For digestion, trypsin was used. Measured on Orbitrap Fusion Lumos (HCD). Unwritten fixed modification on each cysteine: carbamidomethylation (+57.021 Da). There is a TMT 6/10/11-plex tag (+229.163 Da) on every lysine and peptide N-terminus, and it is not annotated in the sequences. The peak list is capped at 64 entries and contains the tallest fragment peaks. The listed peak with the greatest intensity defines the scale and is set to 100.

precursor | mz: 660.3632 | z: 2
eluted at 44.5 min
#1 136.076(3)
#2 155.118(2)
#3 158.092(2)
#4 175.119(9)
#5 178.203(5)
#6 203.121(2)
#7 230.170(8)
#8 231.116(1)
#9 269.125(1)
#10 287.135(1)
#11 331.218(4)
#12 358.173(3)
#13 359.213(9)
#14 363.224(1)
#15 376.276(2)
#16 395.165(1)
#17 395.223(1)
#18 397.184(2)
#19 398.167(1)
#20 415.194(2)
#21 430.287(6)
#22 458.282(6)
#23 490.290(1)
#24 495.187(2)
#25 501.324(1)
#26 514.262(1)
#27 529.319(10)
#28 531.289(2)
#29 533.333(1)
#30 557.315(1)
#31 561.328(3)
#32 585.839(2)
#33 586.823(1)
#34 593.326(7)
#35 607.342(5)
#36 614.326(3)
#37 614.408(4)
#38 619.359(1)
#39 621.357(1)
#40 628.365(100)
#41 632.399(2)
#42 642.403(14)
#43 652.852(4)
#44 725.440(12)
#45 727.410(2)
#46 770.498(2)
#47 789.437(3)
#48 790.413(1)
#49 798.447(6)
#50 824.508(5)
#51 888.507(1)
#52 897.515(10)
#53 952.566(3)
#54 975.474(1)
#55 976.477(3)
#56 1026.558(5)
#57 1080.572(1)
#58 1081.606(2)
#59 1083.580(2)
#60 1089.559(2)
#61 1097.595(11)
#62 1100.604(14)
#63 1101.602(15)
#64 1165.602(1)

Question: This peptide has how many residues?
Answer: A total of 9 residues.

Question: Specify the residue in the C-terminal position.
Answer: R, arginine.

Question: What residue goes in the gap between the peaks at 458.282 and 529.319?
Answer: Observed 71.037, residue mass 71.037, matched to alanine (A).

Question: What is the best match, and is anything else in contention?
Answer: EVALM(+15.99)VQER, 99%

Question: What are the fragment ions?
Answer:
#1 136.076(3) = ?
#2 155.118(2) = ?
#3 158.092(2) = y1-NH3
#4 175.119(9) = y1
#5 178.203(5) = ?
#6 203.121(2) = ?
#7 230.170(8) = whole tag
#8 231.116(1) = ?
#9 269.125(1) = ?
#10 287.135(1) = y2-NH3
#11 331.218(4) = a1
#12 358.173(3) = ?
#13 359.213(9) = b1
#14 363.224(1) = ?
#15 376.276(2) = ?
#16 395.165(1) = ?
#17 395.223(1) = ?
#18 397.184(2) = ?
#19 398.167(1) = ?
#20 415.194(2) = y3-NH3
#21 430.287(6) = a2
#22 458.282(6) = b2
#23 490.290(1) = ?
#24 495.187(2) = ?
#25 501.324(1) = a3
#26 514.262(1) = y4-NH3
#27 529.319(10) = b3
#28 531.289(2) = y4
#29 533.333(1) = ?
#30 557.315(1) = ?
#31 561.328(3) = ?
#32 585.839(2) = ?
#33 586.823(1) = ?
#34 593.326(7) = ?
#35 607.342(5) = ?
#36 614.326(3) = y5-CH4SO
#37 614.408(4) = a4
#38 619.359(1) = ?
#39 621.357(1) = ?
#40 628.365(100) = p-CH4SO²⁺
#41 632.399(2) = ?
#42 642.403(14) = b4
#43 652.852(4) = ?
#44 725.440(12) = b5-CH4SO
#45 727.410(2) = y6-CH4SO
#46 770.498(2) = ?
#47 789.437(3) = b5
#48 790.413(1) = ?
#49 798.447(6) = y7-CH4SO
#50 824.508(5) = b6-CH4SO
#51 888.507(1) = b6
#52 897.515(10) = y8-CH4SO
#53 952.566(3) = b7-CH4SO
#54 975.474(1) = ?
#55 976.477(3) = ?
#56 1026.558(5) = ?
#57 1080.572(1) = ?
#58 1081.606(2) = b8-CH4SO
#59 1083.580(2) = ?
#60 1089.559(2) = ?
#61 1097.595(11) = ?
#62 1100.604(14) = ?
#63 1101.602(15) = ?
#64 1165.602(1) = ?

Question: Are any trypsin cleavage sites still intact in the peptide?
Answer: No missed cleavages.

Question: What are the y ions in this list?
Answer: y1 and y4.